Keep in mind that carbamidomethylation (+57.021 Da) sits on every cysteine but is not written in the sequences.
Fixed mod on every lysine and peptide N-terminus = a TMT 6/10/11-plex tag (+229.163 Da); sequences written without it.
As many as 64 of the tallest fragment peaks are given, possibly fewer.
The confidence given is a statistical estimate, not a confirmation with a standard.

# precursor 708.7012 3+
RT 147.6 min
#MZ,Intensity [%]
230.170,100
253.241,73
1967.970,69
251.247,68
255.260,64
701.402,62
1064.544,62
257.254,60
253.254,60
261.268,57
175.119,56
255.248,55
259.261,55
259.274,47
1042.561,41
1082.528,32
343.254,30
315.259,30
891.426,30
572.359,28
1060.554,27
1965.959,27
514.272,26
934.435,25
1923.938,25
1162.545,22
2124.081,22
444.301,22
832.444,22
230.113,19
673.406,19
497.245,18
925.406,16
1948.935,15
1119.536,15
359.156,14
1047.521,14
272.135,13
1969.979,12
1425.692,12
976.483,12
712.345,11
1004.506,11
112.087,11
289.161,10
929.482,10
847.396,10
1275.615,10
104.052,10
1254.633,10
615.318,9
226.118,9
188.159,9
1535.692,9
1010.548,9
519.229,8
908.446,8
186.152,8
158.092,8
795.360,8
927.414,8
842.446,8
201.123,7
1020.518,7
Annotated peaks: 175.12 y1 +R; 289.16 y2 +N; 514.27 y4 +PQ; 615.32 y5 +T; 842.45 y7 +LN; 929.48 y8 +S; 1042.56 y9 +I; 712.35 y12^2 +MID[Cation:Na]; 891.43 y15^2 +TQE; 343.25 b1 +I; 444.30 b2 +T; 572.36 b3 +Q; 701.40 b4 +E; 832.44 b5 +M; 1082.53 b7 +ID[Cation:Na]; 158.09 y1-17; 272.14 y2-17; 497.25 y4-17; 1162.55 y10-17; 315.26 a1; 673.41 a4; 2124.08 precursor; 359.16 int. TQE; 104.05 imm. M; 112.09 imm. R-17; 230.17 intact tag
ID: ITQEMIDISLNTPQNR + a sodium ion in place of a proton (+21.982 Da) (site open) [90%]

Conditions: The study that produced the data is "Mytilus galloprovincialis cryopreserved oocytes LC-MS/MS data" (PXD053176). In terms of species, the sample is from Mytilus galloprovincialis. Sample conditions: material: oocytes; multiplexed conditions: seawater control, DMSO 1.5 M, ethylene glycol 1.5 M, each cryoprotectant with flash freezing or monitored slow freezing; fraction: 5. The protease here was trypsin. Instrument used: LTQ Orbitrap Elite.